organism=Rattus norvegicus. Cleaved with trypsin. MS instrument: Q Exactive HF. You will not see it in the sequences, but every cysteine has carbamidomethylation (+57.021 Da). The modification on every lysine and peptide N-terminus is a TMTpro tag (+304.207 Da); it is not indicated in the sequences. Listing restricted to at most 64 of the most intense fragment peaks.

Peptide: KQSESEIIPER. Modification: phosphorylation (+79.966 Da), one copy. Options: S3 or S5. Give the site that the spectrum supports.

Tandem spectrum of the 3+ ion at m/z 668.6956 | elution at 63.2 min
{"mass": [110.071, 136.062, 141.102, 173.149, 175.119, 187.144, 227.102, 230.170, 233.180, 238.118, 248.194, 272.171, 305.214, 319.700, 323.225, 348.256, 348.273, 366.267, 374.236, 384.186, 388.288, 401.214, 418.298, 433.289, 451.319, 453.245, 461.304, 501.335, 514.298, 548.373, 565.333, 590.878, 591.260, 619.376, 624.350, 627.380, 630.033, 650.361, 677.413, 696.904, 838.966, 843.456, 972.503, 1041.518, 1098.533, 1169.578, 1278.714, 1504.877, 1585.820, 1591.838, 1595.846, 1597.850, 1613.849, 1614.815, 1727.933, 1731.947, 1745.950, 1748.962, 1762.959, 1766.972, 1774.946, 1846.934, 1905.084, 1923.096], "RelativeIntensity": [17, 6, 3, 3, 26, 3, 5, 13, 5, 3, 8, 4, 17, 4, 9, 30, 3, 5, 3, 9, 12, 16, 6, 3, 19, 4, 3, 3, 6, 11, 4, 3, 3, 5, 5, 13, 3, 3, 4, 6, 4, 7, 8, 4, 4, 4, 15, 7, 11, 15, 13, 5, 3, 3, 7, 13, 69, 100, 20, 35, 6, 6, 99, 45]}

Checked against y7 at 843.456 and y8 at 972.503: S3 fits, no fit for S5. site: S3 | peptide: KQS(ph)ESEIIPER.

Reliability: 0.98
Peak identities:
175.119	y1
305.214	whole tag
401.214	y3
627.380	y5
384.186	y3-NH3
972.503	y8
843.456	y7
696.904	b7-H3PO4++
514.298	y4
1041.518	y9-H3PO4
1169.578	y10-H3PO4
433.289	b2++